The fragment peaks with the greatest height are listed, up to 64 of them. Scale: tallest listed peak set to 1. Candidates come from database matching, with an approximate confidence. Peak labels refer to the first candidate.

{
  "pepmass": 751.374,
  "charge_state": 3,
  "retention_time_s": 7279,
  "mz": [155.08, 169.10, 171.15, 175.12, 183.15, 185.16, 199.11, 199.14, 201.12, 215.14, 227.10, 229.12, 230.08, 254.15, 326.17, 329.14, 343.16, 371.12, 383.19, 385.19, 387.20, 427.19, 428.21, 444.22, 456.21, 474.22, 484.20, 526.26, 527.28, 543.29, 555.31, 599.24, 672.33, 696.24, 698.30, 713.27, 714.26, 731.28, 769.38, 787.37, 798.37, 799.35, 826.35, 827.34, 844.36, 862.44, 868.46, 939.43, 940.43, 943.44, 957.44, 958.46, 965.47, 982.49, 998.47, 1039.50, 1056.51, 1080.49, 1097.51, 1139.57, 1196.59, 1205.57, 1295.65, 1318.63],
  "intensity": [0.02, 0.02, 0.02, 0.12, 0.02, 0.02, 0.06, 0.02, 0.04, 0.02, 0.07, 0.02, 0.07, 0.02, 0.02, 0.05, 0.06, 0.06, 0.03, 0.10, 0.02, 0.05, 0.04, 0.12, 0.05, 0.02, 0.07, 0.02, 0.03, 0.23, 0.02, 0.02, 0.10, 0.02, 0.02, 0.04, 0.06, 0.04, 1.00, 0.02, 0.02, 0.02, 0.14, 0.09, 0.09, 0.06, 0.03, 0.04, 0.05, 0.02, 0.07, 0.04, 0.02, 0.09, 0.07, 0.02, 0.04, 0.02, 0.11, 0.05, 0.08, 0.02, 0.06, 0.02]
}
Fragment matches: 175.12 is y1 +R | 387.20 is y3 +PD | 444.22 is y4 +G | 543.29 is y5 +V | 672.33 is y6 +E | 769.38 is y7 +P | 385.19 is y7^2+ | 868.46 is y8 +V | 982.49 is y9 +N | 1097.51 is y10 +D | 1196.59 is y11 +V | 1295.65 is y12 +V | 731.28 is b7 | 844.36 is b8 +I | 957.44 is b9 +I | 1056.51 is b10 +V | 427.19 is y4-17 | 526.26 is y5-17 | 965.47 is y9-17 | 1080.49 is y10-17 | 371.12 is b4-18 | 484.20 is b5-18 | 713.27 is b7-18 | 714.26 is b7-17 | 826.35 is b8-18 | 827.34 is b8-17 | 939.43 is b9-18 | 1039.50 is b10-17 | 155.08 is int(GP) | 171.15 is int(VV-28) | 199.11 is int(PE-28) | 199.14 is int(VV) | 201.12 is int(ID-28) | 227.10 is int(PE) | 229.12 is int(ID) | 230.08 is int(DN) | 254.15 is int(VGP) | 326.17 is int(VPE) | 329.14 is int(VDN) | 343.16 is int(IDN) | 383.19 is int(PEVG) | 428.21 is int(VVDN)
Possible identities:
- ESDGIDNIIVVDNVPEVGPDR 99%
Modifications: none
Elemental formula: C95H154N26O37
Bond coverage: 13 of 20
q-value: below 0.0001
Neutral mass: 2251.100 Da
Residues the ladder does not order: E1-N7, P19-D20

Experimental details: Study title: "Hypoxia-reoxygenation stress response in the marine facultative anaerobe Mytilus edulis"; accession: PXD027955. The biological material was derived from Mytilus edulis. The sample: material: digestive gland mitochondria; extract: phosphoprotein enrichment; treatment: normoxic control. Proteins were proteolysed with trypsin. Data were collected on Q Exactive.